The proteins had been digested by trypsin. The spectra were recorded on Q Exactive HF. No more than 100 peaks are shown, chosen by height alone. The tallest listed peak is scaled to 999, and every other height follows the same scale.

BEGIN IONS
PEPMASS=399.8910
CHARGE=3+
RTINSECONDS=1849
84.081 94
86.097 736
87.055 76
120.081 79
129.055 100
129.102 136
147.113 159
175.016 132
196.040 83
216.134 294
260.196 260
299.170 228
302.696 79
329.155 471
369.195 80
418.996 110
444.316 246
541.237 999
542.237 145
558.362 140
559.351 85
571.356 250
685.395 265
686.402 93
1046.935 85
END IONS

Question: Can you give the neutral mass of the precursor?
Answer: Result 1196.651 Da; calc: (m/z − 1.00728) × 3.

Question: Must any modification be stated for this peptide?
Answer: No, none.

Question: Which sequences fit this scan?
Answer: GRDPDVNALLK
Reliability: near certain, 99%
Next best: none close

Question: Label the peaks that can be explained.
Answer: imm K-NH3 (84.081); imm L/I (86.097); imm N (87.055); y1-H2O (129.102); y1 (147.113); y2 (260.196); int NAL (299.170); b3 (329.155); y4 (444.316); b5 (541.237); b5 isotope (542.237); y5 (558.362)

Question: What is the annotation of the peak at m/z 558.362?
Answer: m/z 558.362 is due to y5, that is, the last 5 residues (NALLK), charge 1+.

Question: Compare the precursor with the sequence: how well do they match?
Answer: That is an error of -0.1 ppm, since the calculated m/z is 399.8911.

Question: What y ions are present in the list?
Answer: y1, y2, y4 and y5.